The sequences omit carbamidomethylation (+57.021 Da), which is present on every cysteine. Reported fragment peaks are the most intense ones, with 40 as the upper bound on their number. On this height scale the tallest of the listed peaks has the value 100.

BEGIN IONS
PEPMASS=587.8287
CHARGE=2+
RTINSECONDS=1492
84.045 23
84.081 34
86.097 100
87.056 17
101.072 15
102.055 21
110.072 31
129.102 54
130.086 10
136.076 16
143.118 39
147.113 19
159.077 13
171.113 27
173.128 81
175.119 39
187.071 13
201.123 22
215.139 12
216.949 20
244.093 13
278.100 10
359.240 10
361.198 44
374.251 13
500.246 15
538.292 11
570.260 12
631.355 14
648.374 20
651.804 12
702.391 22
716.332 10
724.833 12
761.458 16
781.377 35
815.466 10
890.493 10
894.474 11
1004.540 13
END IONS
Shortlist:
  VANEIMELKK	0.99
Chemical formula: C51H91N13O16S
Theoretical neutral mass: 1173.6427 Da
Mass error: +0.1 ppm
Bond coverage: 6 of 9
Precursor neutral mass: 1173.643 Da
Residues whose order the peaks leave open: M6-K9
Identified fragments:
imm L/I 86.097
y1-H2O 129.102
a2 143.118
imm K-NH3 84.081
b2 171.113
imm E-H2O 84.045
imm E 102.055
y5 648.374
y1 147.113
imm N 87.056
y6 761.458
y8 1004.540
y9++ 538.292
y1-NH3 130.086
y7 890.493

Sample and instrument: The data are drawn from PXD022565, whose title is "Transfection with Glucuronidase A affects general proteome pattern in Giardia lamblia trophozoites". The sample was taken from Giardia duodenalis assemblage B. Digested with trypsin. Recorded with HCD fragmentation (instrument: Q Exactive HF).